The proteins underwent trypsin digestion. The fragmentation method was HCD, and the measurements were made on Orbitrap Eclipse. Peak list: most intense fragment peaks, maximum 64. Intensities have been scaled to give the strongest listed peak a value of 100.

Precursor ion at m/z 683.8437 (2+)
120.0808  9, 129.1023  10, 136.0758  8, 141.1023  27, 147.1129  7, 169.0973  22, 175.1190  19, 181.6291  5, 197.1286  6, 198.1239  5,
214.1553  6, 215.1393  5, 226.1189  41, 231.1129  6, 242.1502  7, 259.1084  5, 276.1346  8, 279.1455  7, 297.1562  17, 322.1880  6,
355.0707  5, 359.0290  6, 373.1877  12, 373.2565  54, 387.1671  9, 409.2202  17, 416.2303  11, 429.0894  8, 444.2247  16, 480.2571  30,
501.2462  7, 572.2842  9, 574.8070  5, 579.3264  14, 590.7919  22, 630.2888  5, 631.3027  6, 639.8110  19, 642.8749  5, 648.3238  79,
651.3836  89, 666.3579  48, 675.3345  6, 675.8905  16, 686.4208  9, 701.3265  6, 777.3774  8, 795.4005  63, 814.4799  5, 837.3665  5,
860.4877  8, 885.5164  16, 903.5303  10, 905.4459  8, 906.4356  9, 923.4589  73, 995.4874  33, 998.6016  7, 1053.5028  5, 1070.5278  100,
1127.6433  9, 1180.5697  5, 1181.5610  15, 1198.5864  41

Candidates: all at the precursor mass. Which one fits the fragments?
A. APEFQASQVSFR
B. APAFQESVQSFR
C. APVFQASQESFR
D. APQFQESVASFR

APQFQESVASFR (D). How many b and y ions does each candidate match? 6 for A, 6 for B, 6 for C and 16 for D.

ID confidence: 0.99
Peaks accounted for:
immonium F: 120.0808
a2: 141.1023
b2: 169.0973
y1: 175.1190
internal PQ-CO: 198.1239
internal PQ: 226.1189
internal QF: 276.1346
b3-H2O: 279.1455
b3: 297.1562
y2: 322.1880
internal PQF: 373.1877
y3: 409.2202
a4: 416.2303
b4: 444.2247
y4: 480.2571
internal PQFQ: 501.2462
b5: 572.2842
y5: 579.3264
y10-H2O++: 590.7919
internal PQFQE: 630.2888
y11-NH3++: 639.8110
y11++: 648.3238
y6: 666.3579
p-NH3++: 675.3345
b6: 701.3265
y7: 795.4005
y8-H2O: 905.4459
y8-NH3: 906.4356
y8: 923.4589
y9-NH3: 1053.5028
y9: 1070.5278
y10-H2O: 1180.5697
y10-NH3: 1181.5610
y10: 1198.5864